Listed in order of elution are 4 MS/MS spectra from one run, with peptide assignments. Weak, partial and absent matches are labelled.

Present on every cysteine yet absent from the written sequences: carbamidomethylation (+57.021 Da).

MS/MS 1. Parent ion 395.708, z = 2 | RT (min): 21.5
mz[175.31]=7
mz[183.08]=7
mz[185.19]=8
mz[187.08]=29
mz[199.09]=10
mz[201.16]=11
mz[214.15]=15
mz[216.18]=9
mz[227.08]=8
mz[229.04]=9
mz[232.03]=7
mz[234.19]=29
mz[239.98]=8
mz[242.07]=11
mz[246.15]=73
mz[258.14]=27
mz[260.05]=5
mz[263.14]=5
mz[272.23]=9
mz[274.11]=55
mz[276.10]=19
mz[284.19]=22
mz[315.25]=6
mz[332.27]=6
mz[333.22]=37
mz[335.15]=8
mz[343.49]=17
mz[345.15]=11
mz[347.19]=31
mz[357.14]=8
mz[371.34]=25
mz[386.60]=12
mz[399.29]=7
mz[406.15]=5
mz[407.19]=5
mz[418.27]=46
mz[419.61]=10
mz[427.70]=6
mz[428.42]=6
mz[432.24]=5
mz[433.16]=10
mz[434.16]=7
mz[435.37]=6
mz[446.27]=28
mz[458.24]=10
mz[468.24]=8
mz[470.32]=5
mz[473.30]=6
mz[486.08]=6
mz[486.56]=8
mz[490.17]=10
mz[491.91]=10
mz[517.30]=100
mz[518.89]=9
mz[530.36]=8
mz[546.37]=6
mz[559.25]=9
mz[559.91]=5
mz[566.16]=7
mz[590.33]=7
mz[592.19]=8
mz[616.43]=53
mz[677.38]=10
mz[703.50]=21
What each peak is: -
ID: none found

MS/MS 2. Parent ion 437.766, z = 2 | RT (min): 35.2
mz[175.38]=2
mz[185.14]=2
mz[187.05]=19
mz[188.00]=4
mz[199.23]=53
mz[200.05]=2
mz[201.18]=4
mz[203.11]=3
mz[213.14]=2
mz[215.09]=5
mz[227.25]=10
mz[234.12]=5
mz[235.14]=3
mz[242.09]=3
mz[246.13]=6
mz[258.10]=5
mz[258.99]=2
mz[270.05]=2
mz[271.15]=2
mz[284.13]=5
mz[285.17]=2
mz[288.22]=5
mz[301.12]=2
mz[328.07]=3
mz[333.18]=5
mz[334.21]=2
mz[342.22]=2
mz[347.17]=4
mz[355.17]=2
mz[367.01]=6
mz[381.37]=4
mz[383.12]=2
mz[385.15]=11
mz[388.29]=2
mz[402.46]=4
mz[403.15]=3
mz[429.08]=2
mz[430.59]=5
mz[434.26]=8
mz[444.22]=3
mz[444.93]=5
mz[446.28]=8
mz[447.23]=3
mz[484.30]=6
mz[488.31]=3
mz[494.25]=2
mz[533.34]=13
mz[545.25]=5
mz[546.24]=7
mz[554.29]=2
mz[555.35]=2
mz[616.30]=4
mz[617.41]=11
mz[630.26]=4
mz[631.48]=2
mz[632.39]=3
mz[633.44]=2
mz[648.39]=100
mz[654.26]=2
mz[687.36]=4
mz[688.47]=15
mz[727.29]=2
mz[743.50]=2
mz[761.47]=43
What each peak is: y2+ +VK = 246.13; y3+ +T = 347.17; y4+ +S = 434.26; y5+ +V = 533.34; y6+ +D = 648.39; y7+ +I = 761.47; b2+ +II = 227.25; b3+ +D = 342.22; y7-H2O+ = 743.50; a2+ = 199.23
ID: IIDVSTVK (0.90)
Chemical formula: C39H71N9O13
Backbone bonds with an ion: 6 of 7

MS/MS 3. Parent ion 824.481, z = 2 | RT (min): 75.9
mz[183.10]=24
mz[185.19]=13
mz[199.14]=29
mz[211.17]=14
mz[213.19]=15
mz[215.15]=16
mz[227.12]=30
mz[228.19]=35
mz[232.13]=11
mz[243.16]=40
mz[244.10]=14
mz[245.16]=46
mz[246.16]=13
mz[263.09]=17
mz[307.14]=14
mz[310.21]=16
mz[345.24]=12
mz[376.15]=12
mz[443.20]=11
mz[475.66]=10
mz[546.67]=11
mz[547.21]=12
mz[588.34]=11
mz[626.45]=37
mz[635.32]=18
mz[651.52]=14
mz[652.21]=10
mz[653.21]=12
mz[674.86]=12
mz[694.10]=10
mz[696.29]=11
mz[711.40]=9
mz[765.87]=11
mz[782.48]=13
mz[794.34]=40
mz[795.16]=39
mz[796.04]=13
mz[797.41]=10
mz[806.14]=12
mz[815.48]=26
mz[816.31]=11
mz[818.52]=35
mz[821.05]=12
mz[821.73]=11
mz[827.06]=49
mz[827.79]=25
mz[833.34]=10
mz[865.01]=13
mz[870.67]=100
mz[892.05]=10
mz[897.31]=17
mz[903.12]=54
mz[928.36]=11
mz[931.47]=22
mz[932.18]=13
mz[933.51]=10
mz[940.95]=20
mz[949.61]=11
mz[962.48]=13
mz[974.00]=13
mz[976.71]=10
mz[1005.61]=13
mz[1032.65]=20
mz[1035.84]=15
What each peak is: y3+ +VVK = 345.24; y8+ = 818.52; y10+ +TI = 1032.65; y14++ = 711.40; b2+ +LL = 227.12; y2-H2O+ = 228.19; a2+ = 199.14; a6+ = 588.34; y9+ or b9+ = 931.47; precursor-H2O++ = 815.48
ID: LLSSSQTITSVVSVVK (0.55) / something else (0.45)

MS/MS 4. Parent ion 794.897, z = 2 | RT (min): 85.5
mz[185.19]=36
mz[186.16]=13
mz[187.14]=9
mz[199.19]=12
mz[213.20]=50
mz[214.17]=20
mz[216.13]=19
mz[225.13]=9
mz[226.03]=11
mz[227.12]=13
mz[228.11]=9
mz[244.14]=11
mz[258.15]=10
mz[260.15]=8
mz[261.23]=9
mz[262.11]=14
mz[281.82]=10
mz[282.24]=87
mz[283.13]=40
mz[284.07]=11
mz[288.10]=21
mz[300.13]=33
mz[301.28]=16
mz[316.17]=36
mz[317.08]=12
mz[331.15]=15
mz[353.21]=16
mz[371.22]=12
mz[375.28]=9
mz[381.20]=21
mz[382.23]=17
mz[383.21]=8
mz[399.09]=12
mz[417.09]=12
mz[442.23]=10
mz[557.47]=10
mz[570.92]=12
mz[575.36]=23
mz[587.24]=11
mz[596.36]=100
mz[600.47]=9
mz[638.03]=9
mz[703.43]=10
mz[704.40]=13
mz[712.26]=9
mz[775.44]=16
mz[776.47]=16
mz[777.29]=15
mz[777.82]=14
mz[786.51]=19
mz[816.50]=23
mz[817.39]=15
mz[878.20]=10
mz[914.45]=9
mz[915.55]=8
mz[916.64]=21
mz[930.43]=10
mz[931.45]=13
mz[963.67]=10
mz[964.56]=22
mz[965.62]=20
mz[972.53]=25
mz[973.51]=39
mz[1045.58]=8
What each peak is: y2+ +DK = 262.11; y3+ +L = 375.28; y5+ +EA = 575.36; y6+ +Q = 703.43; y7+ +L = 816.50; y9+ +GV = 972.53; b2+ +WE = 316.17; b3+ +T = 417.09; y2-H2O+ = 244.14; b3-H2O+ = 399.09; a2+ = 288.10; y7+ isotope = 817.39
ID: WETAEGVLQEALDK (0.98)
Chemical formula: C70H109N17O25
Backbone bonds with an ion: 8 of 13

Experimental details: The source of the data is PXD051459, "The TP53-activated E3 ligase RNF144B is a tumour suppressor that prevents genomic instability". The biological source of the sample is Mus musculus. Sample details: material: oncogene-expressing (E1A, HRas G12V) mouse embryonic fibroblasts; genotype: Rnf144b knockdown (shRNA); medium: DMEM with 10% FBS. Digestion: trypsin. The mass spectrometer used was Orbitrap Eclipse, with HCD as the fragmentation method. Fragment masses are of low resolution, good to about 0.5 m/z.